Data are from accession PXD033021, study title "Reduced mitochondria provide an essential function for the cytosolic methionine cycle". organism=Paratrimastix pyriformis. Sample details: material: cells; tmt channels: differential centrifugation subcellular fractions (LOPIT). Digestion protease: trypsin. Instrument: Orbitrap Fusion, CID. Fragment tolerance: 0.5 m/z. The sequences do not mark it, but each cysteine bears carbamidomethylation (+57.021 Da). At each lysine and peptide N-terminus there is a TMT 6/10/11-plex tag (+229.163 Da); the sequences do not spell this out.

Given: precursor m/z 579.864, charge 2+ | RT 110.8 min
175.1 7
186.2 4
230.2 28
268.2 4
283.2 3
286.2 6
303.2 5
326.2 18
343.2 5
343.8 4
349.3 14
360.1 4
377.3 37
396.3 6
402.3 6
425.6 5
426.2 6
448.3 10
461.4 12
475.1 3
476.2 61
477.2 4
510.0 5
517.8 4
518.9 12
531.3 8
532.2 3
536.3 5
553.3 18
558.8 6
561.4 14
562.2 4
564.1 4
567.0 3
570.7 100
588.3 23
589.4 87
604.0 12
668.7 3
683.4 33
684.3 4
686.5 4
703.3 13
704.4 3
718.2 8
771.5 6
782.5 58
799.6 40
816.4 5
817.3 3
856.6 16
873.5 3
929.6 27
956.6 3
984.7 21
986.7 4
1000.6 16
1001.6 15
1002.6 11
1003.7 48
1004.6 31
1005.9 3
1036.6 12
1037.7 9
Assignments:
| m/z | ion |
|---|---|
| 175.1 | y1 |
| 286.2 | y2-NH3 |
| 303.2 | y2 |
| 343.2 | y3-NH3 |
| 349.3 | a1 |
| 360.1 | y3 |
| 377.3 | b1 |
| 448.3 | a2 |
| 476.2 | b2 |
| 477.2 | b2 isotope |
| 553.3 | y5-NH3 |
| 561.4 | a3 |
| 570.7 | p-H2O²⁺ |
| 589.4 | b3 |
| 683.4 | y6 |
| 684.3 | y6 isotope |
| 686.5 | b4 |
| 771.5 | a5 |
| 782.5 | y7 |
| 799.6 | b5 |
| 856.6 | b6 |
| 956.6 | a7 |
| 984.7 | b7 |
Call: FVLPLGQR (almost certain, 99%)
Mods: only the fixed ones | Elemental formula: C52[13C]4H92N13[15N]O12 | Monoisotopic mass: 1157.7124 Da | Share of listed intensity explained: 58% | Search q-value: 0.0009 | Protein's organism: Paratrimastix pyriformis | Precursor neutral mass: 1157.713 Da